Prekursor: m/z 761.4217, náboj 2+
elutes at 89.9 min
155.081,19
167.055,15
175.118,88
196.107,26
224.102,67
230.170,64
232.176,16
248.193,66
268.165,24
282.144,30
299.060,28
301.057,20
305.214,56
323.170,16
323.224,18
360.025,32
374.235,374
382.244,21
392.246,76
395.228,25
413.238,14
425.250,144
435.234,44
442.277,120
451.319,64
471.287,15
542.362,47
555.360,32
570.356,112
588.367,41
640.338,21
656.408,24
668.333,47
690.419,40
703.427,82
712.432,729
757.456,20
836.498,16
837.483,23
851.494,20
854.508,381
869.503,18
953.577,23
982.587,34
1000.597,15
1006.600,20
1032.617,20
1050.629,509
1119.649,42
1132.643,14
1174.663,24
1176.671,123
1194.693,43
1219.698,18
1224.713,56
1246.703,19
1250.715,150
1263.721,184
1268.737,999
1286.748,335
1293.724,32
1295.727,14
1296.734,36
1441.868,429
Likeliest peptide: [TMTpro]-S[Phospho]PVPTTLPGLR
Match probability: 0.99
Mods: a TMTpro tag on the N-terminus and phosphorylation on S1 | Share of listed intensity explained: 40% | Bond coverage: 8 of 10 | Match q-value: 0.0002 | Observed mass: 1520.829 Da | Order not shown by the fragments: P8-L10
Assignments:
155.081,19 [?]
167.055,15 [?]
175.118,88 [y1]
196.107,26 [?]
224.102,67 [?]
230.170,64 [?]
232.176,16 [?]
248.193,66 [?]
268.165,24 [int LPG]
282.144,30 [?]
299.060,28 [?]
301.057,20 [?]
305.214,56 [whole tag]
323.170,16 [?]
323.224,18 [?]
360.025,32 [?]
374.235,374 [?]
382.244,21 [?]
392.246,76 [?]
395.228,25 [int PVPT]
413.238,14 [int PTTL]
425.250,144 [y4-NH3]
435.234,44 [?]
442.277,120 [y4]
451.319,64 [?]
471.287,15 [b2-H3PO4]
542.362,47 [?]
555.360,32 [y5]
570.356,112 [b3-H3PO4]
588.367,41 [?]
640.338,21 [a3]
656.408,24 [y6]
668.333,47 [b3]
690.419,40 [?]
703.427,82 [?]
712.432,729 [p-H3PO4^2+]
757.456,20 [y7]
836.498,16 [y8-H2O]
837.483,23 [y8-NH3]
851.494,20 [?]
854.508,381 [y8]
869.503,18 [b6-H3PO4]
953.577,23 [y9]
982.587,34 [b7-H3PO4]
1000.597,15 [?]
1006.600,20 [?]
1032.617,20 [y10-H2O]
1050.629,509 [y10]
1119.649,42 [?]
1132.643,14 [?]
1174.663,24 [?]
1176.671,123 [?]
1194.693,43 [?]
1219.698,18 [?]
1224.713,56 [?]
1246.703,19 [?]
1250.715,150 [?]
1263.721,184 [?]
1268.737,999 [?]
1286.748,335 [?]
1293.724,32 [?]
1295.727,14 [?]
1296.734,36 [?]
1441.868,429 [?]

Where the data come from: This sample is of Mus musculus origin. Experimental condition: material: chondrocytes; extract: phosphopeptide enriched (Fe-NTA); fraction: 11. Cleavage enzyme: trypsin. Acquisition was done on Orbitrap Fusion Lumos.